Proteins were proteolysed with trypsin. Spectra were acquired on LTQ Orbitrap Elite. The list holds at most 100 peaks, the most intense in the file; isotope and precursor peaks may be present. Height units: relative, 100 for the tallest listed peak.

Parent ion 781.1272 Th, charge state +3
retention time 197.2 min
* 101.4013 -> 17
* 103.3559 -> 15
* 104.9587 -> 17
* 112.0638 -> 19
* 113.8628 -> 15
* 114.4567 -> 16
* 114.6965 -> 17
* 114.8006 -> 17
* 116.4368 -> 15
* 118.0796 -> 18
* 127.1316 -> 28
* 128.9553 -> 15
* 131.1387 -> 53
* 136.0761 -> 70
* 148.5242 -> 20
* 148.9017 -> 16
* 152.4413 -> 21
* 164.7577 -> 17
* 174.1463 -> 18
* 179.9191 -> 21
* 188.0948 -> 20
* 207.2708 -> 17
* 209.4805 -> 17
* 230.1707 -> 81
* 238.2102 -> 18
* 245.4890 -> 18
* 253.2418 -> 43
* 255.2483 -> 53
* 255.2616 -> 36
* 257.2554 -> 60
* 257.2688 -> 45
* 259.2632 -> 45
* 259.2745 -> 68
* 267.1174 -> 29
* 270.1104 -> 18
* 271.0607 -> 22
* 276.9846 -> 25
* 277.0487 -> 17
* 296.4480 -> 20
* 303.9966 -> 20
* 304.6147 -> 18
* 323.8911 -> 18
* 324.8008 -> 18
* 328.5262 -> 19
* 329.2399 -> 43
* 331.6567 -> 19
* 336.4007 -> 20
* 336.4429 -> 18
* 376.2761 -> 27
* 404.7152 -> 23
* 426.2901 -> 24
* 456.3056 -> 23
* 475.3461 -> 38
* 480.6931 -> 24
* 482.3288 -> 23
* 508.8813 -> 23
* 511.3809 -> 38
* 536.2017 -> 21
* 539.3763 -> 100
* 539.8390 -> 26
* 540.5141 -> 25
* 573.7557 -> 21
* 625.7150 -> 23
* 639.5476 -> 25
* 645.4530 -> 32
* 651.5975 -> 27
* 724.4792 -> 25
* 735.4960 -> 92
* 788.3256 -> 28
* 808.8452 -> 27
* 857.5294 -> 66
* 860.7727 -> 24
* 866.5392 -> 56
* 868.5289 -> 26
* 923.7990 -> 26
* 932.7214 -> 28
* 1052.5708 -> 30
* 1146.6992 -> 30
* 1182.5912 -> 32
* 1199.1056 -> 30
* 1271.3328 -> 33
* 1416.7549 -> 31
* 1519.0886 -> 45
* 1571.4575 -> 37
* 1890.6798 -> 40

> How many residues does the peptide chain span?
Residue count: 17.

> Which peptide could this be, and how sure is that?
[+229.1629]-VPIPVMYLDINPDGLVK[+229.1629]
Match probability: 99%

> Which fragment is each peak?
b3+ (539.3763), b5+ (735.4960), tag ion (230.1707), imm Y (136.0761), y6+ (857.5294), b6+ (866.5392), reporter ion (131.1387), b1+ (329.2399), y2+ (475.3461), a3+ (511.3809), y4+ (645.4530), reporter ion (127.1316), y1+ (376.2761), b2+ (426.2901), int. PDG (270.1104)

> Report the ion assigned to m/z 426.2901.
m/z: 426.2901 | Ion: b2+ | Description: the first 2 residues (VP), charge 1+

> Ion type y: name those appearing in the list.
y1, y2, y4 and y6.